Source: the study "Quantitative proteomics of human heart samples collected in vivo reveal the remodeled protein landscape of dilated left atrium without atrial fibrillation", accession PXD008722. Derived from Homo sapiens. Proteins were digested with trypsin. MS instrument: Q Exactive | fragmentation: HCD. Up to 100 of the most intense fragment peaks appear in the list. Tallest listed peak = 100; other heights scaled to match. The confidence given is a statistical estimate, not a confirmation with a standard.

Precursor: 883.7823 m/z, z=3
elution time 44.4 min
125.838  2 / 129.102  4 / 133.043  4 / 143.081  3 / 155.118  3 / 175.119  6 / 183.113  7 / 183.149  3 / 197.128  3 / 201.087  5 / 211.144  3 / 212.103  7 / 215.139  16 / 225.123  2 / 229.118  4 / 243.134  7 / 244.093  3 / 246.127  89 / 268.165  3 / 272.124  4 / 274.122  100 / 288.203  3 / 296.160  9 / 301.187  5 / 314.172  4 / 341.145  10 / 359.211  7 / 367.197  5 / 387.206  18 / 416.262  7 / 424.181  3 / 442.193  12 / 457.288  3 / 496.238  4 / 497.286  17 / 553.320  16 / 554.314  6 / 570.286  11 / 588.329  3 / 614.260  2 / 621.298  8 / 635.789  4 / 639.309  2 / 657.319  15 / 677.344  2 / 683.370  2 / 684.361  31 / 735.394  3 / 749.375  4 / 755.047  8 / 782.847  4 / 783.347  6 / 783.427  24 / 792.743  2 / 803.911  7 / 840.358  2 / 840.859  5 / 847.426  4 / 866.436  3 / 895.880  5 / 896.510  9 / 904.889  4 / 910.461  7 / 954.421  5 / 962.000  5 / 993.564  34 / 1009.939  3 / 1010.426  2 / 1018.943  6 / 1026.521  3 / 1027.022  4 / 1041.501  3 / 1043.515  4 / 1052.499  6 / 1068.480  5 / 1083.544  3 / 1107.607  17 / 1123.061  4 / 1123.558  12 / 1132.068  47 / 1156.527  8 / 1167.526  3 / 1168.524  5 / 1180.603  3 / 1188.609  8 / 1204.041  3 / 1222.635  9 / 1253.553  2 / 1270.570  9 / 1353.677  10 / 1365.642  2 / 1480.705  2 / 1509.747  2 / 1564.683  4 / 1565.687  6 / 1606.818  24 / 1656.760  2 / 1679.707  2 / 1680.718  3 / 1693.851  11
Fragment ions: y1 +R = 175.119; y2 +L = 288.203; y3 +Q = 416.262; y4 +H = 553.320; y5 +M = 684.361; y6 +V = 783.427; y7 +L = 896.510; y8 +P = 993.564; y8^2 = 497.286; y9 +N = 1107.607; y10 +D = 1222.635; y11 +M = 1353.677; y11^2 = 677.344; y14 +PGV = 1606.818; y14^2 = 803.911; y15 +S = 1693.851; y15^2 = 847.426; y17^2 +TK = 962.000; y18^2 +E = 1026.521; y19^2 +N = 1083.544; y20^2 +P = 1132.068; y20^3 = 755.047; y21^2 +I = 1188.609; y21^3 = 792.743; b2 +C(cam)I = 274.122; b3 +I = 387.206; b9 = 1043.515; b15 = 1656.760; y20-H2O^2 = 1123.061; a1 = 133.043; a2 = 246.127; a3 = 359.211; int(IP-CO) = 183.149; int(IP) = 211.144; int(PN) = 212.103; int(NE) = 244.093; int(PNE) = 341.145; int(PNET) = 442.193; int(PNETK) = 570.286; int(PGVMDN) = 614.260; int(PNETKS) = 657.319; y18^2 13C = 1027.022
Candidate sequences:
1. C(cam)IIPNETKSPGVMDNPLVMHQLR 99%
Monoisotopic mass: 2648.3237 Da | Precursor error: +0.5 ppm | Share of listed intensity explained: 70% | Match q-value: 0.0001 | Order not shown by the fragments: C1-I2, T7-K8, P10-V12
Probably mixed in: ELAAEVEVQDGPNEDGEMFMRPGK, charge 3, m/z 883.40; its peaks: b2 = 243.134; y3 = 301.187; b3 = 314.172; y4 = 457.288; y5 = 588.329; y6 = 735.394; y7 = 866.436; y9 = 1052.499; y10 = 1167.526; y14 = 1564.683; y15 = 1679.707